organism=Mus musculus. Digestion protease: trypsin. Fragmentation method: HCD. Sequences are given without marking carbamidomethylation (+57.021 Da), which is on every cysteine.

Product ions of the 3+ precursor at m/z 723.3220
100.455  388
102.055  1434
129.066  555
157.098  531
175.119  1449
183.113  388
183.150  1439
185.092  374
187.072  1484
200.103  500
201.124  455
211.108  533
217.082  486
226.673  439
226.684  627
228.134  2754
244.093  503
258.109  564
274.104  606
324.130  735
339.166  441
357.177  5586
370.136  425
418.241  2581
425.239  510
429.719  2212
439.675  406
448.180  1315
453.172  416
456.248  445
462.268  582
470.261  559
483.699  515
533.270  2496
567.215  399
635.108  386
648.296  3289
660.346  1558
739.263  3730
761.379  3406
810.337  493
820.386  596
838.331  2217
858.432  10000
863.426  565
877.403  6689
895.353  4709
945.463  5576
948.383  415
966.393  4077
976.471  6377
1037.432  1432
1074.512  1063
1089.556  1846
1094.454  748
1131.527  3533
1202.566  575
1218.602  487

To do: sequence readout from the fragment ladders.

Precursor m/z 723.3220, charge 3+, neutral mass 2166.944 Da.

Start at 19.018 (water plus a proton) and follow the y series from the C-terminus:
y1 175.119: +156.101 = R
y(n) 418.241: +243.122 = a gap that fits D + K, or R + S (order open)
y(n) 533.270: +115.029 = D
y(n) 648.296: +115.026 = D
y(n) 761.379: +113.083 = L/I
y(n) 858.432: +97.053 = P
y(n) 945.463: +87.031 = S
y(n) 1074.512: +129.049 = E
y(n) 1131.527: +57.015 = G
y(n) 1202.566: +71.039 = A
Spacing between the final y ion and MH+: 965.39 = a gap, left open

Reading from the N-terminal end, the b series starts at a proton (1.007):
b(n) 187.072: +186.065 = a gap that fits W, or A + D, or E + G (order open)
b(n) 324.130: +137.058 = H
b(n) 453.172: +129.042 = E
b(n) 567.215: +114.043 = N
b(n) 739.263: +172.048 = a gap that fits D + G (order open)
b(n) 838.331: +99.068 = V
b(n) 895.353: +57.022 = G
b(n) 966.393: +71.040 = A
b(n) 1037.432: +71.039 = A
b(n) 1094.454: +57.022 = G

These singly charged ions give only part of the sequence: (186.065 Da)HEN(172.048 Da)VGAAGESPLDD(243.122 Da)R. Mass does not tell L from I, so L stands for either.

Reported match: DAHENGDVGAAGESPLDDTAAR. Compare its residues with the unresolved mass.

DA weighs 186.064, for the gap of 186.065.
GD weighs 172.048, for the gap of 172.048.
TAA weighs 243.122, for the gap of 243.122.
Calculated mass 2166.941 Da; observed 2166.944 Da.

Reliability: 99%
Fragment assignments: 102.055 (immonium E); 129.066 (GA internal); 157.098 (VG internal); 175.119 (y1); 185.092 (SP internal); 187.072 (b2); 200.103 (GAA internal); 217.082 (ES internal); 228.134 (VGA internal); 244.093 (EN internal); 258.109 (AGE internal); 274.104 (GES internal); 324.130 (b3); 370.136 (b7²⁺); 418.241 (y4); 429.719 (y8²⁺); 448.180 (b9²⁺); 453.172 (b4); 483.699 (b10²⁺); 533.270 (y5); 567.215 (b5); 648.296 (y6); 739.263 (b7); 761.379 (y7); 810.337 (a8); 838.331 (b8); 858.432 (y8); 895.353 (b9); 945.463 (y9); 948.383 (b10-H2O); 966.393 (b10); 1037.432 (b11); 1074.512 (y10); 1094.454 (b12); 1131.527 (y11); 1202.566 (y12)